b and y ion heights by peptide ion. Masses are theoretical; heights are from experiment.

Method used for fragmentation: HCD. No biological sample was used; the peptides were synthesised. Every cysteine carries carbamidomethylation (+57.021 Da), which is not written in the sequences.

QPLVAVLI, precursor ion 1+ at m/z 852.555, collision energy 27
226.119 5 b2
245.186 9 y2
339.203 40 b3
415.292 4 y4
438.271 37 b4
509.308 67 b5
608.377 100 b6
721.461 51 b7

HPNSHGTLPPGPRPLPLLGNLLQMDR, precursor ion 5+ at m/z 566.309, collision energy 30
175.119 16 y1
235.119 8 b2
275.126 2 y4^2
290.146 7 y2
366.165 12 b7^2
421.186 27 y3
422.707 27 b8^2
445.232 2 y7^2
471.233 10 b9^2
520.279 47 b15^3
549.245 100 y4
552.630 25 b16^3
590.325 44 b17^3
628.020 7 b18^3
647.027 12 b19^3
662.329 72 y5
775.413 14 y6
779.916 36 b15^2
844.406 22 b8
884.984 61 b17^2
889.456 8 y7
941.526 7 b18^2
946.477 10 y8
970.037 22 b19^2
1027.058 10 b20^2

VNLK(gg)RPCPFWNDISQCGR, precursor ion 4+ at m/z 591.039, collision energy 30
175.119 4 y1
214.119 11 b2
232.140 4 y2
304.134 5 y5^2
327.203 1 b3
392.171 13 y3
471.580 1 b10^3
491.766 1 b7^2
509.594 1 b11^3
520.230 15 y4
569.341 2 b4
607.262 100 y5
613.827 10 b9^2
657.328 2 b15^3
706.866 12 b10^2
720.346 7 y6
725.442 4 b5
763.888 7 b11^2
821.401 34 b12^2
835.373 4 y7
949.416 3 y8
982.525 4 b7
1226.646 2 b9

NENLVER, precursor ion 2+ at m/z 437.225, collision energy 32
175.119 36 y1
244.093 27 b2
304.162 47 y2
358.136 9 b3
403.230 54 y3
516.314 43 y4
630.357 100 y5
759.400 18 y6

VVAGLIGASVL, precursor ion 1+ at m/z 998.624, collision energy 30
132.102 2 y1
199.144 10 b2
231.170 3 y2
270.181 9 b3
327.203 37 b4
440.287 100 b5
446.261 2 y5
553.371 36 b6
559.345 15 y6
610.392 16 b7
681.429 19 b8
768.461 8 b9

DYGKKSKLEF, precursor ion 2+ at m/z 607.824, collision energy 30
166.086 13 y1
279.098 12 b2
295.129 6 y2
460.764 12 b8^2
468.779 38 y8^2
525.285 100 b9^2
550.311 85 y9^2
623.340 12 y5
751.435 27 y6
807.436 8 b7
879.530 6 y7
920.520 21 b8
936.551 21 y8

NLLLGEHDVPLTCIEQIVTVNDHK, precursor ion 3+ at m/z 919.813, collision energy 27
228.134 16 b2
284.172 31 y2
341.218 20 b3
399.199 11 y3
513.242 20 y4
544.790 18 b10^2
612.310 16 y5
713.358 49 y6
731.872 15 b13^2
812.426 95 y7
883.959 23 y15^2
925.510 39 y8
973.506 21 b17^2
991.521 100 b9
1053.569 26 y9
1182.611 33 y10
1201.658 26 b11
1302.705 16 b12